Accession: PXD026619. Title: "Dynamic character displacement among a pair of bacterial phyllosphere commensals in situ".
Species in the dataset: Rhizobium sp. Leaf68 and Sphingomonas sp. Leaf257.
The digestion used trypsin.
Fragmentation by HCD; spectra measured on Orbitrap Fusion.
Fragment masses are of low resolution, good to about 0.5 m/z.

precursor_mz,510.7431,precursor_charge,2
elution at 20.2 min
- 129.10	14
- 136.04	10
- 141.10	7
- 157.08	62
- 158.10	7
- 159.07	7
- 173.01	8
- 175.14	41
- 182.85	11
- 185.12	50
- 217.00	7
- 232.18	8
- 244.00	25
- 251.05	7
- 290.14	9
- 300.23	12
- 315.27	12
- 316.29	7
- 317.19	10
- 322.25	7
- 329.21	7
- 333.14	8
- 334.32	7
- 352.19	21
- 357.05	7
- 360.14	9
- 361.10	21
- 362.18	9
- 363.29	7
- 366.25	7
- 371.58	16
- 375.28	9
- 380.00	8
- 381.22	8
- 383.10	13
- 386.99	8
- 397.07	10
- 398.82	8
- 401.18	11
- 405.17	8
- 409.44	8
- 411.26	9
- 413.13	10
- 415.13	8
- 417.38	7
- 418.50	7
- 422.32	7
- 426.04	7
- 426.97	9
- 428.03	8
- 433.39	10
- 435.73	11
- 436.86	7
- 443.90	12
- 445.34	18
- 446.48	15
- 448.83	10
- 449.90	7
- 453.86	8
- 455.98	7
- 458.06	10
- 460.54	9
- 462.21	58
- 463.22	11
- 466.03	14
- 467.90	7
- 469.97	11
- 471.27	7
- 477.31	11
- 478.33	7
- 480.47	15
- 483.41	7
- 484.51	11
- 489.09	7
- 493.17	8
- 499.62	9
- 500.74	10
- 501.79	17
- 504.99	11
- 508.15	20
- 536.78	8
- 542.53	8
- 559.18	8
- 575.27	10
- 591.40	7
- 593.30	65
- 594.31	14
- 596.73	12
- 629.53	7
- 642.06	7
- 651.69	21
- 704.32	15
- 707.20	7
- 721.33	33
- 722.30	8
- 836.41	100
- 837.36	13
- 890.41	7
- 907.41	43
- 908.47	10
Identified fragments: 175.14: y(1), 290.14: y(2), 462.21: y(4), 593.30: y(5), 721.33: y(6), 836.41: y(7), 907.41: y(8), 185.12: b(2), 300.23: b(3), 559.18: b(5), 575.27: y(5)-H2O, 704.32: y(6)-NH3, 890.41: y(8)-NH3, 157.08: a(2) or y(1)-H2O, 361.10: y(3) or y(6)++, 501.79: parent-H2O++, 463.22: y(4) M+1, 594.31: y(5) M+1, 722.30: y(6) M+1, 837.36: y(7) M+1, 908.47: y(8) M+1
Proposed peptide: IADQMTADR
Confidence: 99%
Modified residues: none | Monoisotopic mass: 1019.4706 Da | Protein match: Glutamate--tRNA ligase (gltX, A0A7Y7UPX2) | Residues: 467-475 | Neutral mass: 1019.472 Da | Residues whose order the peaks leave open: T6-A7